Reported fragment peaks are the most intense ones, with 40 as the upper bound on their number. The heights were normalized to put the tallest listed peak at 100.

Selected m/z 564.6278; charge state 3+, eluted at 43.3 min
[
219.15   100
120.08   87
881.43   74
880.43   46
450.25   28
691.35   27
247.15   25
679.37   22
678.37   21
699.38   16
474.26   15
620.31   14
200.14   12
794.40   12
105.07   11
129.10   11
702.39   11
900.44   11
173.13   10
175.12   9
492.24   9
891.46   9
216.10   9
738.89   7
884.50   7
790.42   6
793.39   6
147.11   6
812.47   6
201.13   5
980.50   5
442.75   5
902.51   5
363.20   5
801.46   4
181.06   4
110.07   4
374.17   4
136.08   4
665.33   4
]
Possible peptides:
- SQNNWHILPQPTEK | 90%
PTMs: none | Molecular formula: C75H114N22O23 | Mass error: +11.1 ppm | Explained intensity: 11% | Backbone bonds with an ion: 5 of 13 | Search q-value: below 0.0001 | Order not shown by the fragments: S1-Q2, N3-I7, P9-Q10, P11-E13
Explained peaks:
| m/z | ion |
|---|---|
| 110.07 | H immonium |
| 129.10 | y(1)-H2O |
| 147.11 | y(1) |
| 216.10 | b(2) |
| 474.26 | y(4) |
| 699.38 | y(6) |
| 738.89 | y(12)++ |
| 812.47 | y(7) |

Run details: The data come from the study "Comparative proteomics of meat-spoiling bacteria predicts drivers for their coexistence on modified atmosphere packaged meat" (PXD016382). The sample: material: bacterial cells; medium: meat simulation medium; time: exponential growth phase. Digestion of the proteins employed trypsin. Run on Q Exactive HF-X, fragmented with HCD.